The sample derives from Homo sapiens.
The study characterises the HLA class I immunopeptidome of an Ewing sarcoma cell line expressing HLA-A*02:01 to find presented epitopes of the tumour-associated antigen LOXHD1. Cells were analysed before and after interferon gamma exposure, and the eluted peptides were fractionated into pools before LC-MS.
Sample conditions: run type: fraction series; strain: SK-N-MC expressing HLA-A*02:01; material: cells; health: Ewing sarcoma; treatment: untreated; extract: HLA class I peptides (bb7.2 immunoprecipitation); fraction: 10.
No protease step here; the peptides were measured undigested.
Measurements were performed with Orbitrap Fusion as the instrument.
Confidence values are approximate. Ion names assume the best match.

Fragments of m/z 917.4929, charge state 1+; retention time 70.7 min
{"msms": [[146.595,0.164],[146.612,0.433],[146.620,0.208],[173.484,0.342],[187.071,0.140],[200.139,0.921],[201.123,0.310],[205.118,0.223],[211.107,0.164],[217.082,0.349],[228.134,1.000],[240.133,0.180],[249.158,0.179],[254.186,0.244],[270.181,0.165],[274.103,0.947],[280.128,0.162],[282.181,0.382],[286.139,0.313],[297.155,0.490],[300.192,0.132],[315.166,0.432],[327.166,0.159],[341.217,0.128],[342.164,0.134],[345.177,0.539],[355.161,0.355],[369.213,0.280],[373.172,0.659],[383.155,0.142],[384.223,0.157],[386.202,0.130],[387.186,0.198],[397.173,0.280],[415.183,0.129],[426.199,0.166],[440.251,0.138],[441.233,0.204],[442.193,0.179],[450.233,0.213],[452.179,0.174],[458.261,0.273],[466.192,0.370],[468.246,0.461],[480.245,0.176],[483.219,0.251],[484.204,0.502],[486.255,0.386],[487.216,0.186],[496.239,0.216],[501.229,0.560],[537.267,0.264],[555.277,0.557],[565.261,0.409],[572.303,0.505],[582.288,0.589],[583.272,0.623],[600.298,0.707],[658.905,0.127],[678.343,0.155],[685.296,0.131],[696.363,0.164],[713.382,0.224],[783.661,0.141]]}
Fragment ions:
y2 +SV	205.12
b2 +NL	228.13
b3 +S	315.17
b5 +EG	501.23
b6 +V	600.30
b7 +L	713.38
y3-H2O	300.19
b4-H2O	426.20
b5-H2O	483.22
b5-NH3	484.20
b6-H2O	582.29
b6-NH3	583.27
a2	200.14
a6	572.30
int GVL	270.18
int SEG	274.10
int EGV	286.14
int SEGV	373.17
int LSEG	387.19
Possible sequences: {"NLSEGVLSV": "99%"}
Calculated mass: 916.4866 Da
Bond coverage: 5 of 8
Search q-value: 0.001
Protein match: Exostosin-2 (EXT2, Q93063)
Protein positions: 288-296
Organism: Homo sapiens
Neutral mass: 916.486 Da
Stretches of unproven order: N1-L2, E4-G5, S8-V9